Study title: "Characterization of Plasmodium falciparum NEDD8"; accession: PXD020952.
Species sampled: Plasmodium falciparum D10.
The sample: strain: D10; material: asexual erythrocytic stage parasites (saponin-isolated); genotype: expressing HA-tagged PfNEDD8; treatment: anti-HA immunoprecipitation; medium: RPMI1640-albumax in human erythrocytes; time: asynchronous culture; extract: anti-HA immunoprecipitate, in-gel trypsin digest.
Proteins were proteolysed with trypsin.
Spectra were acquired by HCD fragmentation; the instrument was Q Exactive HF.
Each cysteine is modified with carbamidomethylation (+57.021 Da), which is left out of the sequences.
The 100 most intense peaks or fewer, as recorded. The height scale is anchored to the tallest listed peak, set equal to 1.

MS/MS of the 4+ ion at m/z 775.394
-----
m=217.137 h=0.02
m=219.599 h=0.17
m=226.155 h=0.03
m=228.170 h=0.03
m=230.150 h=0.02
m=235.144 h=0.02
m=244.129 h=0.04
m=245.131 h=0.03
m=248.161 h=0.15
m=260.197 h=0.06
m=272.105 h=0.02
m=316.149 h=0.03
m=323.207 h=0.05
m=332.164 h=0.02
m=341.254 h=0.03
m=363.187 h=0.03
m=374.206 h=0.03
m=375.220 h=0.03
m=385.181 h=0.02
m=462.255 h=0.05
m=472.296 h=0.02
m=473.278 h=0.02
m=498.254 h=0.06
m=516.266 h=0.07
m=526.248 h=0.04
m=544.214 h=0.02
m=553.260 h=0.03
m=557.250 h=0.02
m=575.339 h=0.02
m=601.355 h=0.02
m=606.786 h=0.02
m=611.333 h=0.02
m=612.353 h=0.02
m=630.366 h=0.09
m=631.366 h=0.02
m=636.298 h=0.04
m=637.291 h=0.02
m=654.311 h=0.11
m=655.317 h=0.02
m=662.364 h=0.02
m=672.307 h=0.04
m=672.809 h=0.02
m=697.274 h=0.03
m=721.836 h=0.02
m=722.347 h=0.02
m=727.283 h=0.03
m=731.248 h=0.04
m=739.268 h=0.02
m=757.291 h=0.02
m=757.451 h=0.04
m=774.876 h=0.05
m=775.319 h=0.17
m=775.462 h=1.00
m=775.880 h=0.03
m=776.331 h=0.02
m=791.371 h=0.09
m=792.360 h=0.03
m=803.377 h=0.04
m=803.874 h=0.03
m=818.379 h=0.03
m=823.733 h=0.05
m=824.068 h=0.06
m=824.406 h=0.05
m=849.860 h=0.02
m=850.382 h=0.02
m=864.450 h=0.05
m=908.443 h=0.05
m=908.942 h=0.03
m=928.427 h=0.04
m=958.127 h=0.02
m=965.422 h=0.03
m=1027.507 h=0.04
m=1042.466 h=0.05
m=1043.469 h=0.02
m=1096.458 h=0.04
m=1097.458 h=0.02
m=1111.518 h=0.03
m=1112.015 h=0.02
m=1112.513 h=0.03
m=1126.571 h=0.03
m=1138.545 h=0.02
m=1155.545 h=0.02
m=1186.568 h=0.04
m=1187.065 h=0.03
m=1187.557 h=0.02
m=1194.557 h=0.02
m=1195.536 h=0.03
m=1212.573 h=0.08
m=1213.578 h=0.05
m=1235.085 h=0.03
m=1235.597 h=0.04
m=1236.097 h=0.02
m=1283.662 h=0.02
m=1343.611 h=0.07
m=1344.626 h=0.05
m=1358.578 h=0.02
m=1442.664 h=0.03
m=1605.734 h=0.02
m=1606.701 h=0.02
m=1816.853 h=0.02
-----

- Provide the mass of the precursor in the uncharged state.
  The calculation (m/z − 1.00728) × 4 returns 3097.547 Da.

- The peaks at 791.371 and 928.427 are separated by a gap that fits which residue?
  The peaks are 137.056 apart, matching histidine (H) with residue mass 137.059.

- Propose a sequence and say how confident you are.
  #1 KVIMSAPPKDDTPIYVMGINHHQYDTK (0.99)

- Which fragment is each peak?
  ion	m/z
internal IM-CO	217.137
internal PK	226.155
b2	228.170
y2-H2O	230.150
internal KD	244.129
internal IM	245.131
y2	248.161
internal PPK	323.207
internal IMS	332.164
b3	341.254
y3	363.187
internal PIY	374.206
b4	472.296
internal PIYV	473.278
y4	526.248
internal HQYD	544.214
internal PPKDD	553.260
y10(2+)	606.786
b6-H2O	612.353
b6	630.366
b6 13C	631.366
y5-H2O	636.298
y5-NH3	637.291
y5	654.311
y5 13C	655.317
y11(2+)	672.307
y11(2+) 13C	672.809
y12(2+)	721.836
y6	791.371
y13(2+)	803.377
y13(2+) 13C	803.874
y21(3+)	823.733
y21(3+) 13C	824.068
y21(3+) 13C2	824.406
y15(2+)	908.443
y15(2+) 13C	908.942
y7	928.427
y8	1042.466
y8 13C	1043.469
y9	1155.545
y20(2+)	1186.568
y20(2+) 13C	1187.065
y20(2+) 13C2	1187.557
y10-H2O	1194.557
y10-NH3	1195.536
y10	1212.573
y10 13C	1213.578
y21(2+)	1235.085
y21(2+) 13C	1235.597
y21(2+) 13C2	1236.097
b12	1283.662
y11	1343.611
y11 13C	1344.626
y12	1442.664
y13	1605.734

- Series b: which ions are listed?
  b2, b3, b4, b6 and b12.

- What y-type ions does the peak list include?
  y2, y3, y4, y5, y6, y7, y8, y9, y10, y11, y12, y13, y15, y20 and y21.

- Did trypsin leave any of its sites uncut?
  The peptide has 2, after K1 and K9.

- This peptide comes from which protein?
  Glyceraldehyde-3-phosphate dehydrogenase (Q8T6B1), residues 118 to 144 (other genes whose proteins hold it: 2).